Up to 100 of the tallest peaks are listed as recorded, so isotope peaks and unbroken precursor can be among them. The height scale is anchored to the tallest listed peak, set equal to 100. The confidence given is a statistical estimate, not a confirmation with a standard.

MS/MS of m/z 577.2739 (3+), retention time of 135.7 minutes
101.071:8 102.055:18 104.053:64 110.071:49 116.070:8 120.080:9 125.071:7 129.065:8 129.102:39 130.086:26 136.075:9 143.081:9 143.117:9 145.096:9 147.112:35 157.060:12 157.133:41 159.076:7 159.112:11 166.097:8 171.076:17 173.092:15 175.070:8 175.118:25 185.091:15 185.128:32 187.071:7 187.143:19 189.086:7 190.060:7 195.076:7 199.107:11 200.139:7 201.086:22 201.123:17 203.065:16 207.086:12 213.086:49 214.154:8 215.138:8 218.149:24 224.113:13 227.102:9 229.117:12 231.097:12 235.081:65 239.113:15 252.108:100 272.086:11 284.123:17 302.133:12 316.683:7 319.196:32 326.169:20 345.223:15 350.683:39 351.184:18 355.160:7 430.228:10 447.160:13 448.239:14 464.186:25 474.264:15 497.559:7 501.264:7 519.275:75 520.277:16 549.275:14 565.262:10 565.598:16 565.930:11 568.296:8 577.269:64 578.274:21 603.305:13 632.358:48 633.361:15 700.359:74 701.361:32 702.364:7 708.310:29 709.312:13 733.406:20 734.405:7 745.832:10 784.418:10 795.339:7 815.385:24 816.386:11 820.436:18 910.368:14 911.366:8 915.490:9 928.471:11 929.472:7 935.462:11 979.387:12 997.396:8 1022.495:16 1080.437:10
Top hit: NHPDLMSDSTIAETAK
Reliability: 99%
Precursor mass error: +0.6 ppm
Backbone bonds with an ion: 12 of 15
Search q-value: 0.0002
Observed mass: 1728.800 Da
Residues whose order the peaks leave open: N1-H2, P3-D4, L5-M6
Fragment annotation:
147.11,y1
218.15,y2
319.20,y3
448.24,y4
519.28,y5
632.36,y6
316.68,y6++
733.41,y7
820.44,y8
935.46,y9
1022.50,y10
252.11,b2
464.19,b4
708.31,b6
795.34,b7
910.37,b8
997.40,b9
129.10,y1-H2O
130.09,y1-NH3
200.14,y2-H2O
201.12,y2-NH3
430.23,y4-H2O
501.26,y5-H2O
235.08,b2-NH3
447.16,b4-NH3
979.39,b9-H2O
1080.44,b10-H2O
224.11,a2
577.27,precursor+++
145.10,int(TA-CO)
157.13,int(IA-CO)
171.08,int(ST-H2O)
173.09,int(TA)
175.07,int(SD-CO)
185.09,int(PD-CO)
185.13,int(IA)
187.14,int(TI-CO)
189.09,int(ST)
201.09,int(AE)
203.07,int(SD)
213.09,int(PD)
215.14,int(TI)
229.12,int(DL)
231.10,int(ET)
284.12,int(AET-H2O)
302.13,int(AET)
326.17,int(PDL)
102.06,imm. E
104.05,imm. M
110.07,imm. H
520.28,y5 isotope
633.36,y6 isotope
709.31,b6 isotope
734.41,y7 isotope
911.37,b8 isotope

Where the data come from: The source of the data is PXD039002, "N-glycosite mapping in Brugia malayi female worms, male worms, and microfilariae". The sample was taken from Brugia malayi. Recorded for this sample: material: whole worms; time: adult male; treatment: PNGase F deglycosylation in 18O water; extract: total tryptic peptides (no enrichment). Proteins were cut into peptides with trypsin. Source instrument: Q Exactive.